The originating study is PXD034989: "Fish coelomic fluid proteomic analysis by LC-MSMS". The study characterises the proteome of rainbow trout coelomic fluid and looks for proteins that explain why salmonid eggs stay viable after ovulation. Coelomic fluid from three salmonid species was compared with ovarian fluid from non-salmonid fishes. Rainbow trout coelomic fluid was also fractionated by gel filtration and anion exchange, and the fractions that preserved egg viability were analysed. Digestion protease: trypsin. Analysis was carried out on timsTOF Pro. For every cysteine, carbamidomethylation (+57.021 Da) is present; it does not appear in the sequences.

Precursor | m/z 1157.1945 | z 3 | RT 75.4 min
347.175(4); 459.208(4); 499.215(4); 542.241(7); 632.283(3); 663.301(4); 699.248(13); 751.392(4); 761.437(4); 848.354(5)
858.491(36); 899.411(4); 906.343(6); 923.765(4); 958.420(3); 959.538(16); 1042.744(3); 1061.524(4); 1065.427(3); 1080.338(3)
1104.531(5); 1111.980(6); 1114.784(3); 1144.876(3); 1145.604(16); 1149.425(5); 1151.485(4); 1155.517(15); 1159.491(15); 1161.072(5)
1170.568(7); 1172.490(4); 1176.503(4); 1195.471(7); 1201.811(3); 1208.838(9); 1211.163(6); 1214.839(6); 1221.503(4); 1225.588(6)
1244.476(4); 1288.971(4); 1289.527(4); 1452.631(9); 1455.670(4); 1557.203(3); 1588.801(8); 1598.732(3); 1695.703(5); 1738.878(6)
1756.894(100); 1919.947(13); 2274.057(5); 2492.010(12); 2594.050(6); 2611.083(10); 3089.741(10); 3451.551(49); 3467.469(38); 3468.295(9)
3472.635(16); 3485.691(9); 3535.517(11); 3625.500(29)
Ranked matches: {"DEITTCGENELSNSYPASQDLDATPESVVTVK": "very likely, 90%"}
Chemical formula: C144H229N37O60S
Calculated monoisotopic mass: 3468.5726 Da
Precursor error: -3.2 ppm
Share of listed intensity explained: 40%
Bond coverage: 14 of 31
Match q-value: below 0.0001
Stretches of unproven order: D1-T4, C6-E8, S12-S14, P16-A17, Q19-L21, D22-A23, E26-K32
Interpreted peaks:
347.175(4) [n/a]; 459.208(4) [b4]; 499.215(4) [int. PASQD]; 542.241(7) [b5-H2O]; 632.283(3) [n/a]; 663.301(4) [n/a]; 699.248(13) [n/a]; 751.392(4) [y14²⁺]; 761.437(4) [y7]; 848.354(5) [n/a]
858.491(36) [y8]; 899.411(4) [n/a]; 906.343(6) [b8]; 923.765(4) [n/a]; 958.420(3) [n/a]; 959.538(16) [y9]; 1042.744(3) [n/a]; 1061.524(4) [n/a]; 1065.427(3) [n/a]; 1080.338(3) [n/a]
1104.531(5) [y21²⁺]; 1111.980(6) [n/a]; 1114.784(3) [n/a]; 1144.876(3) [n/a]; 1145.604(16) [y11]; 1149.425(5) [b10]; 1151.485(4) [n/a]; 1155.517(15) [n/a]; 1159.491(15) [n/a]; 1161.072(5) [y22²⁺]
1170.568(7) [n/a]; 1172.490(4) [n/a]; 1176.503(4) [n/a]; 1195.471(7) [n/a]; 1201.811(3) [n/a]; 1208.838(9) [n/a]; 1211.163(6) [n/a]; 1214.839(6) [n/a]; 1221.503(4) [n/a]; 1225.588(6) [y23²⁺]
1244.476(4) [n/a]; 1288.971(4) [n/a]; 1289.527(4) [n/a]; 1452.631(9) [n/a]; 1455.670(4) [y27²⁺]; 1557.203(3) [n/a]; 1588.801(8) [y15]; 1598.732(3) [n/a]; 1695.703(5) [n/a]; 1738.878(6) [y17-H2O]
1756.894(100) [y17]; 1919.947(13) [y18]; 2274.057(5) [n/a]; 2492.010(12) [n/a]; 2594.050(6) [b24-H2O]; 2611.083(10) [n/a]; 3089.741(10) [n/a]; 3451.551(49) [n/a]; 3467.469(38) [n/a]; 3468.295(9) [n/a]
3472.635(16) [n/a]; 3485.691(9) [n/a]; 3535.517(11) [n/a]; 3625.500(29) [n/a]